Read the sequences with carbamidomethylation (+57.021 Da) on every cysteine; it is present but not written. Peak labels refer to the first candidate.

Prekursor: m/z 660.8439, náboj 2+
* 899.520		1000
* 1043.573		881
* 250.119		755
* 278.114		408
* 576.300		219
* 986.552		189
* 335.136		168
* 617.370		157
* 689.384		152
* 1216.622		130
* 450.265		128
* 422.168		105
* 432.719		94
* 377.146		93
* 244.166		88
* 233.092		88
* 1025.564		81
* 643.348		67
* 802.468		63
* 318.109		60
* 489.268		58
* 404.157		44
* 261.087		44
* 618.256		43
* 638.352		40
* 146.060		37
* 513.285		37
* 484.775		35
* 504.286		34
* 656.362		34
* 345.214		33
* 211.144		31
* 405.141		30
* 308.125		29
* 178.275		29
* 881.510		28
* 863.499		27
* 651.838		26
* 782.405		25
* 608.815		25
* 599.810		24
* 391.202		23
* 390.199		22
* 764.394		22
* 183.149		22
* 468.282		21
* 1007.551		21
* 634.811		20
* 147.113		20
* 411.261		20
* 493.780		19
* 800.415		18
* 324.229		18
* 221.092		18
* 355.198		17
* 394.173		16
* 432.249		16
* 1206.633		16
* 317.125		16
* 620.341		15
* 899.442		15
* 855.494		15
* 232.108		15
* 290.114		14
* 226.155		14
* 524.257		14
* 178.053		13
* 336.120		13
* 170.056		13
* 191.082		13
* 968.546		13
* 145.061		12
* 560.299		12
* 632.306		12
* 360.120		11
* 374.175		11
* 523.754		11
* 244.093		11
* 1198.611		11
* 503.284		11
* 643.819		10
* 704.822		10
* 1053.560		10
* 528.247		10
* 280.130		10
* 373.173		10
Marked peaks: y1 +K (147.113), y2 +P (244.166), y3 +T (345.214), y4 +S (432.249), y5 +G (489.268), y6 +S (576.300), y7 +I (689.384), y8 +L (802.468), y9 +P (899.520), y9(2+) (450.265), y10 +S (986.552), y10(2+) (493.780), y11 +G (1043.573), y12 +Y (1206.633), b2 +NY (278.114), b3 +G (335.136), b4 +S (422.168), b6 +PL (632.306), y2-18 (226.155), y9-18 (881.510), y10-18 (968.546), y10-18(2+) (484.775), y11-18 (1025.564), y11-18(2+) (513.285), b2-17 (261.087), b3-18 (317.125), b3-17 (318.109), b4-18 (404.157), b4-17 (405.141), a2 (250.119), a4 (394.173), parent-18(2+) (651.838), internal-GS (145.061), internal-PL-28 (183.149), internal-PL (211.144), internal-YG (221.092), internal-YGS-18 (290.114), internal-YGS (308.125), internal-PLI (324.229), internal-GSPL (355.198), internal-SPLI (411.261), internal-PLISG (468.282)
Best hit: NYGSPLISGSTPK 0.99
Chemical formula: C58H93N15O20; Bond coverage: 12 of 12; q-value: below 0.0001; Neutral mass: 1319.673 Da; Order not fixed by the main ion series: none

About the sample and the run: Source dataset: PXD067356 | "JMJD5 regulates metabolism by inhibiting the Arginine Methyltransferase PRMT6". Species listed for the study: Homo sapiens and Mus musculus. Conditions of this sample: genotype: JMJD5 wild type. Protease: trypsin. Measured on Orbitrap Fusion Lumos (HCD).